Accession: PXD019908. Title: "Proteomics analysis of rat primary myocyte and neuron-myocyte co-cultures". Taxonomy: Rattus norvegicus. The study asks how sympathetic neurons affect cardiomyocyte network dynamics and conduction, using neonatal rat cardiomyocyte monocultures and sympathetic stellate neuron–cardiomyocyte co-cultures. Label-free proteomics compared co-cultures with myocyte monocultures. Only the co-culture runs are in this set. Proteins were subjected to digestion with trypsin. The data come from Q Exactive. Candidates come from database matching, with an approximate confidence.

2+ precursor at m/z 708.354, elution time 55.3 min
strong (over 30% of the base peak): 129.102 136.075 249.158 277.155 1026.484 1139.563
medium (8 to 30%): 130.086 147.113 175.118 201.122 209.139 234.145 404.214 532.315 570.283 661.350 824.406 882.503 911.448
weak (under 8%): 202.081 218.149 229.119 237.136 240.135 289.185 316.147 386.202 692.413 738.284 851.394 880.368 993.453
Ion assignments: y1 +K 147.113 | y2 +A 218.149 | y3 +A 289.185 | y4 +D 404.214 | y5 +K 532.315 | y6 +E 661.350 | y7 +Y 824.406 | y8 +S 911.448 | y9 +D 1026.484 | y10 +I 1139.563 | y10^2 570.283 | b2 +LY 277.155 | y1-H2O 129.102 | y1-NH3 130.086 | y2-NH3 201.122 | y4-H2O 386.202 | a2 249.158 | int ID 229.119 | imm Y 136.075
Candidates, best first: {"LYIDSYEKDAAK": "99%"}
PTMs: none; Monoisotopic mass: 1414.6980 Da; Intensity explained: 82%; Bonds covered: 10 of 11; Observed mass: 1414.693 Da